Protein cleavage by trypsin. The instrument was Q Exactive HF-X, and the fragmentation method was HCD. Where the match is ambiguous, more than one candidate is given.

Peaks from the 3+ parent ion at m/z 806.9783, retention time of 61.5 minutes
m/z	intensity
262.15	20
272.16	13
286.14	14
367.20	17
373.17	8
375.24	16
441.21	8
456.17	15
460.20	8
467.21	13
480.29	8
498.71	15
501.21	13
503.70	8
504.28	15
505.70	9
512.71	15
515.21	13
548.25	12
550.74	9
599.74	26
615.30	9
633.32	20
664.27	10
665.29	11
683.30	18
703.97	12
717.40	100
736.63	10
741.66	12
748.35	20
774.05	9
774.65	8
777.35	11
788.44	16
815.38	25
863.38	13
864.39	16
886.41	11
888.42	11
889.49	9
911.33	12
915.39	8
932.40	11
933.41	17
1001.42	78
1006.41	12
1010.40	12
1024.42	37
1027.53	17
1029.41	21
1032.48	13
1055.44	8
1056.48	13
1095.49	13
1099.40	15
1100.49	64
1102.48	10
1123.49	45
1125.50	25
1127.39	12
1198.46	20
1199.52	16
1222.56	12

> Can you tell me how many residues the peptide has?
20 amino acid residues.

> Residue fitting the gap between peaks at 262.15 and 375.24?
The interval measures 113.09 and matches leucine or isoleucine (L/I), residue mass 113.08.

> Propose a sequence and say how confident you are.
LPQDHADSC(cam)VVS(ph)S(ph)DDEELSR
Estimated confidence: 99%

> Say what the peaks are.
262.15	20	y2
272.16	13	none
286.14	14	none
367.20	17	none
373.17	8	none
375.24	16	y3
441.21	8	none
456.17	15	none
460.20	8	none
467.21	13	none
480.29	8	none
498.71	15	none
501.21	13	none
503.70	8	b9-H2O^2
504.28	15	y4
505.70	9	none
512.71	15	b9^2
515.21	13	none
548.25	12	none
550.74	9	none
599.74	26	y10-H3PO4^2
615.30	9	none
633.32	20	y5
664.27	10	internal PQDHAD
665.29	11	none
683.30	18	none
703.97	12	none
717.40	100	none
736.63	10	none
741.66	12	none
748.35	20	y6
774.05	9	none
774.65	8	none
777.35	11	b7
788.44	16	none
815.38	25	none
863.38	13	y7
864.39	16	b8
886.41	11	none
888.42	11	none
889.49	9	none
911.33	12	none
915.39	8	none
932.40	11	y8-H3PO4
933.41	17	none
1001.42	78	none
1006.41	12	b9-H2O
1010.40	12	none
1024.42	37	b9
1027.53	17	none
1029.41	21	none
1032.48	13	none
1055.44	8	none
1056.48	13	none
1095.49	13	a10
1099.40	15	y9-H3PO4
1100.49	64	none
1102.48	10	none
1123.49	45	b10
1125.50	25	none
1127.39	12	none
1198.46	20	y10-H3PO4
1199.52	16	none
1222.56	12	b11

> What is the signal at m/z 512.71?
m/z: 512.71 | Ion: b9^2 | Description: the first 9 residues (LPQDHADSC), charge 2+

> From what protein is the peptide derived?
E3 ubiquitin-protein ligase RNF4 (RNF4, P78317), residues 83 to 102.